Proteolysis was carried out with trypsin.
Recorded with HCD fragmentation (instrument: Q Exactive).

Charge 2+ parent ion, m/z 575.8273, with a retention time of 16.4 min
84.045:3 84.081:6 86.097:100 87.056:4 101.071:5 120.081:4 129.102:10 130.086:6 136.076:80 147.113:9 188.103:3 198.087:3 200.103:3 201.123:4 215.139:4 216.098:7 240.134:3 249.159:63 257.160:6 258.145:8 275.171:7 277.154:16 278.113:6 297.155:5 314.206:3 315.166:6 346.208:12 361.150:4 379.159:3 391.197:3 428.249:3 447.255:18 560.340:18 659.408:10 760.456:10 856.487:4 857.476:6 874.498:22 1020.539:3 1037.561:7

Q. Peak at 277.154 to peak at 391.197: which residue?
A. Observed 114.043, residue mass 114.043, matched to asparagine (N).

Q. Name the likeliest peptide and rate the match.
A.
- IYNTVLTAQK (0.99)

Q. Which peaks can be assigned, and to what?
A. {"y1": 147.11, "y2": 275.17, "y3": 346.21, "y4": 447.26, "y5": 560.34, "y6": 659.41, "y7": 760.46, "y8": 874.50, "y9": 1037.56, "b2": 277.15, "b3": 391.20, "y1-18": 129.10, "y1-17": 130.09, "y2-18": 257.16, "y2-17": 258.15, "y8-18": 856.49, "y8-17": 857.48, "y9-17": 1020.54, "a2": 249.16, "internal NT-28": 188.10, "internal NT-18": 198.09, "internal AQ": 200.10, "internal TV": 201.12, "internal LT": 215.14, "internal NT": 216.10, "internal YN": 278.11, "internal NTV-18": 297.16, "internal TVL": 314.21, "internal NTV": 315.17, "internal YNT-18": 361.15, "internal YNT": 379.16, "internal NTVL": 428.25, "Imm-Q-17": 84.05, "Imm-K-17": 84.08, "Imm-L/I": 86.10, "Imm-N": 87.06, "Imm-Q": 101.07, "Imm-Y": 136.08}

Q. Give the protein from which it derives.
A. Peptidase M24 (Cthe_0848, A3DDQ4, Acetivibrio thermocellus), residues 246 to 255.

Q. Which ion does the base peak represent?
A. m/z 86.097 is identified as Imm-L/I, representing the immonium ion of leucine or isoleucine.

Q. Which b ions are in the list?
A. b2 and b3.

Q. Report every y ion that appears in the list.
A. y1, y2, y3, y4, y5, y6, y7, y8 and y9.